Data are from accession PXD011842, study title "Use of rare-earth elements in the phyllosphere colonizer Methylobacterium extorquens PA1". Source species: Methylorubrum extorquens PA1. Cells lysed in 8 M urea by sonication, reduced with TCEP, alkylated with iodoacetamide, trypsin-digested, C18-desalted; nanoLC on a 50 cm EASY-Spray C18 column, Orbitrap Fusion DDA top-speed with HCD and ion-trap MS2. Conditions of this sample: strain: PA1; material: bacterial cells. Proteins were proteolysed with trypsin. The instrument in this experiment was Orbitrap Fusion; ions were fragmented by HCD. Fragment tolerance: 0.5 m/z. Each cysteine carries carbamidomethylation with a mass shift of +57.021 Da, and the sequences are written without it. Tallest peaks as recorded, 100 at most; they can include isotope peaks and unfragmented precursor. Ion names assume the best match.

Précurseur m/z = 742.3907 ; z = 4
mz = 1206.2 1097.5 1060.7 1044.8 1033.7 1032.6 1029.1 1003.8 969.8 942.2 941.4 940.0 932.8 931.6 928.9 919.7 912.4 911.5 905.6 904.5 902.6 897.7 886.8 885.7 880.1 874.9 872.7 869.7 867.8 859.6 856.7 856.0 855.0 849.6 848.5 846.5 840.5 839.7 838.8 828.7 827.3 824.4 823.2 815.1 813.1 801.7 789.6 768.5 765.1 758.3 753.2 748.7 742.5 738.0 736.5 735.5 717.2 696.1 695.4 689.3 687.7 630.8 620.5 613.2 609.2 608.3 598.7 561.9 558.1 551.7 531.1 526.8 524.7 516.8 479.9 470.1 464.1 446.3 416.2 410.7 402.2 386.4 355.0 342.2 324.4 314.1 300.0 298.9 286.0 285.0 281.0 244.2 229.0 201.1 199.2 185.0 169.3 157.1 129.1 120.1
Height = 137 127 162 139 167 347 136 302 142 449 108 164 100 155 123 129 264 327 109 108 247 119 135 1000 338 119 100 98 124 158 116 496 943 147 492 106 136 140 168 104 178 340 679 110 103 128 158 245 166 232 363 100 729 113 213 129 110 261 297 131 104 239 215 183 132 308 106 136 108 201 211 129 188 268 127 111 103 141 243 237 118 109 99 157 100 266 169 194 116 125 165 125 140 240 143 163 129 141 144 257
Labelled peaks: 446.3: y_4; 1060.7: y_9; 753.2: y_13++; 855.0: y_15++; 911.5: y_16++; 608.3: y_16+++; 1003.8: y_18++; 735.5: b_6; 848.5: b_7; 1032.6: b_9; 516.8: b_9++; 789.6: b_14++; 157.1: y_1-H2O; 931.6: y_8 or b_25+++; 849.6: b_7 M+1; 1033.7: b_9 M+1
Peptide candidates:
1) YKSLQDIIAILGM[+15.9949]DELSEEDKLTVAR (confidence 99%)
PTMs: oxidation on M13; Elemental formula: C129H216N32O45S; Intensity explained: 22%; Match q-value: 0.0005; Taxon: Methylorubrum extorquens; Measured neutral mass: 2965.534 Da; Stretches of unproven order: Y1-D6, G12-M13, E15-S17, E18-L22, T23-R26